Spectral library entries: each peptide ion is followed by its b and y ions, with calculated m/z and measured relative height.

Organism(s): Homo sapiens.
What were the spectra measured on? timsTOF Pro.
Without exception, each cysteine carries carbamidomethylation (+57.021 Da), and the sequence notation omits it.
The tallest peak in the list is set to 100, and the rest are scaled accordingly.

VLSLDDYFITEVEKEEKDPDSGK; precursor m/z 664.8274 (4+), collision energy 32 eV
<peaks>
213.16 <16> "b2+"
291.17 <29> "y3+"
300.19 <29> "b3+"
406.19 <20> "y4+"
438.21 <16> "y8++"
503.25 <100> "y5+"
528.30 <27> "b5+"
618.27 <24> "y6+"
631.30 <32> "y11++"
643.33 <35> "b6+"
680.83 <46> "y12++"
745.35 <45> "y13++"
746.37 <21> "y7+"
795.88 <32> "y14++"
806.39 <16> "b7+"
852.42 <25> "y15++"
875.41 <37> "y8+"
925.95 <21> "y16++"
953.46 <13> "b8+"
1004.45 <5> "y9+"
1007.49 <80> "y17++"
1065.00 <41> "y18++"
1122.51 <46> "y19++"
1132.55 <23> "y10+"
1179.06 <23> "y20++"
1222.57 <45> "y21++"
1261.59 <24> "y11+"
1360.66 <25> "y12+"
1590.75 <5> "y14+"
</peaks>

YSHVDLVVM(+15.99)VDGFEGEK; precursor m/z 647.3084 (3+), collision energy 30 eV
<peaks>
276.16 <45> "y2+"
333.18 <41> "y3+"
388.16 <45> "b3+"
440.71 <37> "y8++"
457.24 <53> "b8++"
462.22 <18> "y4+"
487.23 <12> "b4+"
514.22 <41> "y9++"
530.76 <62> "b9++"
563.76 <41> "y10++"
602.26 <28> "b5+"
609.29 <16> "y5+"
666.31 <72> "y6+"
666.32 <39> "b12++"
715.34 <32> "b6+"
781.34 <100> "y7+"
814.41 <45> "b7+"
880.40 <33> "y8+"
913.48 <43> "b8+"
1027.44 <27> "y9+"
1060.51 <16> "b9+"
1126.51 <31> "y10+"
</peaks>

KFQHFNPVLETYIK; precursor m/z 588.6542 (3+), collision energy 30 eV
<peaks>
260.20 <64> "y2+"
276.17 <26> "b2+"
327.18 <34> "y5++"
401.70 <58> "b6++"
404.23 <18> "b3+"
423.26 <35> "y3+"
450.23 <55> "b7++"
481.78 <80> "y8++"
499.76 <63> "b8++"
524.31 <72> "y4+"
541.29 <82> "b4+"
556.31 <48> "b9++"
620.83 <26> "b10++"
653.35 <73> "y5+"
671.35 <34> "b11++"
688.36 <24> "b5+"
752.88 <46> "b12++"
766.43 <96> "y6+"
802.40 <100> "b6+"
818.43 <45> "y13++"
865.50 <55> "y7+"
962.56 <36> "y8+"
998.52 <18> "b8+"
1076.60 <34> "y9+"
</peaks>

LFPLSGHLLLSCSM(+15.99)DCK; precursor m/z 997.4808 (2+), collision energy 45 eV
<peaks>
261.16 <70> "b2+"
307.14 <36> "y2+"
358.21 <57> "b3+"
422.17 <49> "y3+"
471.30 <100> "b4+"
558.33 <13> "b5+"
569.21 <87> "y4+"
656.24 <26> "y5+"
752.41 <82> "b7+"
816.27 <77> "y6+"
865.49 <66> "b8+"
903.30 <34> "y7+"
978.58 <57> "b9+"
1016.38 <55> "y8+"
1091.66 <26> "b10+"
1129.47 <45> "y9+"
1242.55 <27> "y10+"
</peaks>

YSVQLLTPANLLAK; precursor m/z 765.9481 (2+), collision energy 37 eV
<peaks>
218.15 <18> "y2+"
251.10 <20> "b2+"
331.23 <23> "y3+"
350.17 <24> "b3+"
444.32 <36> "y4+"
478.23 <36> "b4+"
558.36 <18> "y5+"
591.31 <17> "b5+"
629.40 <32> "y6+"
704.40 <19> "b6+"
726.45 <100> "y7+"
805.45 <21> "b7+"
827.50 <81> "y8+"
940.58 <56> "y9+"
973.54 <13> "b9+"
1053.67 <23> "y10+"
1181.73 <21> "y11+"
</peaks>

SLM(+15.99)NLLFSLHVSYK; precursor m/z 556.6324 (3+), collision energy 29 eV
<peaks>
397.21 <49> "y3+"
490.76 <53> "y8++"
496.28 <56> "y4+"
547.31 <35> "y9++"
633.34 <28> "y5+"
660.87 <100> "y11++"
688.37 <9> "b6+"
835.44 <26> "b7+"
980.52 <39> "y8+"
1206.69 <16> "y10+"
</peaks>

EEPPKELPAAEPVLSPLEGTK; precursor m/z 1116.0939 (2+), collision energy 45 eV
<peaks>
434.22 <61> "y4+"
644.36 <55> "y6+"
710.34 <51> "b6+"
731.39 <38> "y7+"
823.42 <100> "b7+"
844.48 <24> "y8+"
1040.60 <79> "y10+"
1062.55 <58> "b10+"
1169.64 <46> "y11+"
1191.59 <90> "b11+"
1408.77 <11> "y14+"
1587.83 <26> "b15+"
</peaks>

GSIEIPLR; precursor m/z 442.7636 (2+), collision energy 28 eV
<peaks>
385.26 <62> "y3+"
387.19 <45> "b4+"
498.34 <66> "y4+"
597.32 <22> "b6+"
627.38 <100> "y5+"
740.47 <9> "y6+"
827.50 <9> "y7+"
</peaks>

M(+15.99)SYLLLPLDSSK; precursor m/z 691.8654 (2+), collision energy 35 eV
<peaks>
235.07 <56> "b2+"
398.14 <47> "b3+"
436.20 <48> "y4+"
511.22 <31> "b4+"
624.31 <92> "b5+"
646.34 <100> "y6+"
759.42 <67> "y7+"
872.51 <71> "y8+"
985.59 <13> "y9+"
1235.69 <33> "y11+"
</peaks>